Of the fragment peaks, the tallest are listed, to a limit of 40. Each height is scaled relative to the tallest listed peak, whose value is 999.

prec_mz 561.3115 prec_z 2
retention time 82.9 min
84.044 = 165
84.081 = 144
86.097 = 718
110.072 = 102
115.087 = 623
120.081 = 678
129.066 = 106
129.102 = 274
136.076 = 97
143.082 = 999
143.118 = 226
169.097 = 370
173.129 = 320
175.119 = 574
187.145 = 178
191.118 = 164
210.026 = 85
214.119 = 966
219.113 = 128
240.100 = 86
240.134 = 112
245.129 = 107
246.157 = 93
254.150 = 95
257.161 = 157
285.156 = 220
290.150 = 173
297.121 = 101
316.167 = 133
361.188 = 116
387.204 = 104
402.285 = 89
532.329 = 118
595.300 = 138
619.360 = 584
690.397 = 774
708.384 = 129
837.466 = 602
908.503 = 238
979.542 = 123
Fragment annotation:
imm. L/I 86.097
a2 115.087
imm. F 120.081
b2 143.082
y1 175.119
internal AF-CO 191.118
b3 214.119
internal AF 219.113
a4 257.161
b4 285.156
internal AAF 290.150
internal AAAF 361.188
y4 532.329
y5 619.360
y6 690.397
y7 837.466
y8 908.503
y9 979.542
Candidate: AAAAFASMLLR 99%
Monoisotopic mass: 1120.6063 Da | Precursor error: +1.9 ppm | Matched intensity: 71%

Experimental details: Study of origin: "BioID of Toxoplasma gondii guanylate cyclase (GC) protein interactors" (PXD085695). The material is from Toxoplasma gondii RH. The sample: strain: RH; material: tachyzoites (purified from human foreskin fibroblasts); treatment: biotin 160 µM; time: 18 h; medium: D10 medium on human foreskin fibroblasts; extract: streptavidin pull-down of biotinylated proteins, on-bead trypsin digest. Peptides were generated by digestion with trypsin. MS used: Q Exactive.